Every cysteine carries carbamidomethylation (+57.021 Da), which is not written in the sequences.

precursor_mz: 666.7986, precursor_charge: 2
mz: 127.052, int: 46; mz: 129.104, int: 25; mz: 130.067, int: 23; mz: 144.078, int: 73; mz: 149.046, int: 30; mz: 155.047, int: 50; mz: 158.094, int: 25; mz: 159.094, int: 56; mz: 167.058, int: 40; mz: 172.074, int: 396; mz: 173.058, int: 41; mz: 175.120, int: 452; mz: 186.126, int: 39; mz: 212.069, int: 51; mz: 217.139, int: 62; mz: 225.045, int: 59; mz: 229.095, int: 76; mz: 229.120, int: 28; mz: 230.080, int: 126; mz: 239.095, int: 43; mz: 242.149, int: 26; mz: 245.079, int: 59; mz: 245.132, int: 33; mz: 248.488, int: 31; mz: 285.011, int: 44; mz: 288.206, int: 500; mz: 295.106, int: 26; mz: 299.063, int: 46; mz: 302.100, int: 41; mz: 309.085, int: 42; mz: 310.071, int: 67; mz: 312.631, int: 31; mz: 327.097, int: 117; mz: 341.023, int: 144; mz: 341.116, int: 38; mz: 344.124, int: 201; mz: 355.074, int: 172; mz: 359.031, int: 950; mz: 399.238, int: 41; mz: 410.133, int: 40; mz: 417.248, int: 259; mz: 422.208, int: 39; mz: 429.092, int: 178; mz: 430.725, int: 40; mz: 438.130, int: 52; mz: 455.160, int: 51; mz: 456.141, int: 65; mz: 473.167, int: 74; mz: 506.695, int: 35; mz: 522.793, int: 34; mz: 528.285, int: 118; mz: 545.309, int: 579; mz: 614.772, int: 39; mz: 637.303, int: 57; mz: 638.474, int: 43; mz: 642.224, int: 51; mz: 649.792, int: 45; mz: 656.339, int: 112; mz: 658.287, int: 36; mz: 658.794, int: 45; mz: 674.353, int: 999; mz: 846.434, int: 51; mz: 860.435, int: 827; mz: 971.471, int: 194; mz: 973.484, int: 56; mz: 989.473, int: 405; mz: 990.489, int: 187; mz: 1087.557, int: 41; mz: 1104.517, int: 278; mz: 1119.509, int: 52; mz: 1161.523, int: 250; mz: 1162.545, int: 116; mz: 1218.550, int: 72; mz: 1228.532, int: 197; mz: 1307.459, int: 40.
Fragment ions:
175.120,y1
288.206,y2
417.248,y3
545.309,y4
674.353,y5
860.435,y6
430.725,y6++
989.473,y7
1161.523,y9
1218.550,y10
172.074,b2
229.095,b3
344.124,b4
473.167,b5
158.094,y1-NH3
399.238,y3-H2O
528.285,y4-NH3
656.339,y5-H2O
422.208,y6-NH3++
971.471,y7-H2O
155.047,b2-NH3
212.069,b3-NH3
327.097,b4-NH3
455.160,b5-H2O
456.141,b5-NH3
642.224,b6-NH3
144.078,a2
658.287,parent-NH3++
173.058,int GD
230.080,int GGD
245.079,int DE
302.100,int GDE
159.094,immonium W
658.794,parent-NH3++ iso1
Proposed sequence: NGGDEWEQEIR
ID confidence: 0.99
Other possibilities: none
Mods: none
Molecular formula: C55H81N17O22
Share of listed intensity explained: 65%
Protein match: Serine/threonine-protein phosphatase CPPED1 (CPPED1, Q9BRF8)
Residues: 56-66
Taxon: Homo sapiens
Observed mass: 1331.583 Da
Stretches of unproven order: none

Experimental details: Sample origin: Homo sapiens. The fragmentation method was HCD.